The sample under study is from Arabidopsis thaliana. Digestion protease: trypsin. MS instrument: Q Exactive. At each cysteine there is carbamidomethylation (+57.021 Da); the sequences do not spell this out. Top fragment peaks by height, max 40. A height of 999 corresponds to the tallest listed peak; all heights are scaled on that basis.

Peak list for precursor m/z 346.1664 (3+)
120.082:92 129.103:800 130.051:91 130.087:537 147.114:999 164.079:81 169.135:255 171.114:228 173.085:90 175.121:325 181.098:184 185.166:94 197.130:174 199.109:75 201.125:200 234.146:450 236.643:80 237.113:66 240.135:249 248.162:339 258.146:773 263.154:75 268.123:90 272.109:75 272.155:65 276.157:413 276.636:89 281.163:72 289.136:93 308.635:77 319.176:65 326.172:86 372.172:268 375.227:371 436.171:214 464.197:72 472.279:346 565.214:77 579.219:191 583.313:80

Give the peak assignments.
147.114 → y1 +K
276.157 → y2 +E
375.227 → y3 +V
472.279 → y4 +P
236.643 → y4^2
289.136 → b2 +KC
436.171 → b3 +M(ox)
565.214 → b4 +E
129.103 → y1-H2O
130.087 → y1-NH3
258.146 → y2-H2O
583.313 → y5-H2O
272.109 → b2-NH3
372.172 → b3-CH4SO
169.135 → int. PV-CO
197.130 → int. PV
326.172 → int. EPV

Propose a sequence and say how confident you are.
KCM(ox)EPVEK
Reliability: 99%
Not ruled out: none

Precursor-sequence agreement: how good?
Referenced to the computed m/z of 346.1649, the error is +4.3 ppm.